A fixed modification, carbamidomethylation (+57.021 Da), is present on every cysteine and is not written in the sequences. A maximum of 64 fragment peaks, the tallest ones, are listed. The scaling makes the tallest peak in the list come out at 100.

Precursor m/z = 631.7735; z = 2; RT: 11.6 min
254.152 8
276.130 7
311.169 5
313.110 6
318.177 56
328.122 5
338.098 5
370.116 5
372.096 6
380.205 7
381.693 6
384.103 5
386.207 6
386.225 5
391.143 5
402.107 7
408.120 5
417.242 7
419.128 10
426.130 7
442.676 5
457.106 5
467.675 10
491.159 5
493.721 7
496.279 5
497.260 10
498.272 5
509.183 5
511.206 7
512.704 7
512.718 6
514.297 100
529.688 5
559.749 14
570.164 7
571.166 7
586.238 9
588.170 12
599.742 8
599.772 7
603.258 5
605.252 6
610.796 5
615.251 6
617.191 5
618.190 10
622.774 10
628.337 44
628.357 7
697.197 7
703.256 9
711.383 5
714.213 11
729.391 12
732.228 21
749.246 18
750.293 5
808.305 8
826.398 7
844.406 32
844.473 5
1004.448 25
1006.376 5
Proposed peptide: GSNCDTNPVNGK (99%)
Molecular formula: C48H79N17O21S
Monoisotopic mass: 1261.5357 Da
Precursor error: -2.6 ppm
Explained intensity: 60%
Backbone bonds with an ion: 9 of 11
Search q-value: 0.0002
Precursor neutral mass: 1261.532 Da
Stretches of unproven order: N10-K12
Peak assignments:
254.152 8 ?
276.130 7 ?
311.169 5 internal-NPV
313.110 6 ?
318.177 56 y3
328.122 5 ?
338.098 5 ?
370.116 5 ?
372.096 6 ?
380.205 7 ?
381.693 6 ?
384.103 5 ?
386.207 6 ?
386.225 5 ?
391.143 5 ?
402.107 7 b4-NH3
408.120 5 ?
417.242 7 y4
419.128 10 b4
426.130 7 ?
442.676 5 ?
457.106 5 ?
467.675 10 ?
491.159 5 ?
493.721 7 y9-H2O++
496.279 5 ?
497.260 10 y5-NH3
498.272 5 ?
509.183 5 ?
511.206 7 ?
512.704 7 ?
512.718 6 ?
514.297 100 y5
529.688 5 ?
559.749 14 y10++
570.164 7 ?
571.166 7 ?
586.238 9 ?
588.170 12 ?
599.742 8 ?
599.772 7 ?
603.258 5 y11++
605.252 6 ?
610.796 5 ?
615.251 6 ?
617.191 5 b6-H2O
618.190 10 b6-NH3
622.774 10 prec-H2O++
628.337 44 y6
628.357 7 ?
697.197 7 ?
703.256 9 ?
711.383 5 y7-H2O
714.213 11 ?
729.391 12 y7
732.228 21 b7-NH3
749.246 18 b7
750.293 5 ?
808.305 8 ?
826.398 7 y8-H2O
844.406 32 y8
844.473 5 ?
1004.448 25 y9
1006.376 5 ?

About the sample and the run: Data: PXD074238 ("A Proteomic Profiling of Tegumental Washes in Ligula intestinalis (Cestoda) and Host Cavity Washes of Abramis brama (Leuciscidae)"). Enzyme used for proteolysis: trypsin. The measurements were made on timsTOF Pro.